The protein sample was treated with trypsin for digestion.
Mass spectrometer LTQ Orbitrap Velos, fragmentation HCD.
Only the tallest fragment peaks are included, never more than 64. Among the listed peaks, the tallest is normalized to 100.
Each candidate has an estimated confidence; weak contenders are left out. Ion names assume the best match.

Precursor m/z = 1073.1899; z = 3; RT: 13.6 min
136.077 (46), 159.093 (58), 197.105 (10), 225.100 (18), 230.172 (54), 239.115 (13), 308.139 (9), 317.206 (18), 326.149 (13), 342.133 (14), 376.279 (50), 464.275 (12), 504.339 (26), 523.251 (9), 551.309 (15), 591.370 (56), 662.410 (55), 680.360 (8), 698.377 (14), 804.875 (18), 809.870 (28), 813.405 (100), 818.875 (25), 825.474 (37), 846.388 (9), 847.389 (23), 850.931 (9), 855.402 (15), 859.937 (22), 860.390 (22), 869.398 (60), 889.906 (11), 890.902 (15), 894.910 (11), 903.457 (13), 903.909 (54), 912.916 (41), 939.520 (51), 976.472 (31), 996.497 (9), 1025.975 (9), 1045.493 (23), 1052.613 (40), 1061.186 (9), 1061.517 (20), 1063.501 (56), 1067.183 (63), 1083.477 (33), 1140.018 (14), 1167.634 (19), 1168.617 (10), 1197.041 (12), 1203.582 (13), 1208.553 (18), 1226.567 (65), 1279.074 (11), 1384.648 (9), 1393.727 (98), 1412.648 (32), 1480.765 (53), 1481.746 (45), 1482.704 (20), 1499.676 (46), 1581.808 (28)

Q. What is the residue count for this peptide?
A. A total of 23 residues.

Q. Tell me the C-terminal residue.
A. It is lysine (K).

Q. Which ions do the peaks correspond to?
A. 813.405: b5 | 1393.727: y10 | 1226.567: b8 | 1067.183: p-H2O 3+ | 869.398: b12 2+ | 159.093: imm W | 1063.501: b7 | 591.370: y3 | 662.410: y4 | 230.172: tag ion | 903.909: b13-H2O 2+ | 1480.765: y11 | 939.520: y6 | 376.279: y1 | 1499.676: b10 | 136.077: imm Y | 912.916: b13 2+ | 1052.613: y7 | 825.474: y5 | 1083.477: b16 2+ | 1412.648: b9 | 976.472: b6 | 1581.808: y12 | 809.870: b11-H2O 2+ | 504.339: y2 | 818.875: b11 2+ | 1045.493: b7-H2O | 859.937: y13 2+ | 860.390: b12-H2O 2+ | 1167.634: y8 | 1208.553: b8-H2O | 225.100: int SH | 317.206: b1 | 551.309: b3 | 698.377: b4 | 1140.018: b17 2+ | 342.133: int PED | 326.149: int SHT | 239.115: int HT | 903.457: y14 2+ | 1197.041: b18 2+ | 464.275: b2 | 197.105: int SH-CO | 1384.648: a9 | 308.139: int SHT-H2O | 850.931: y13-H2O 2+ | 996.497: y15 2+ | 680.360: b4-H2O

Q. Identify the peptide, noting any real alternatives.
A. [TMT6plex]-SFSFDYSYWSHTSPEDINYASQK[TMT6plex]
P(correct): 99%

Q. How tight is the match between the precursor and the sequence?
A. Compared with the calculated m/z (1073.1767), the error amounts to +12.3 ppm.

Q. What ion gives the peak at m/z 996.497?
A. Assignment for m/z 996.497: y15 2+, i.e. the last 15 residues (WSHTSPEDINYASQK), charge 2+.

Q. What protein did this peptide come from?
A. plus-end-directed kinesin ATPase (KIF1A, A0A8D0VXA3), residues 49 to 71 (other genes whose proteins hold it: 11).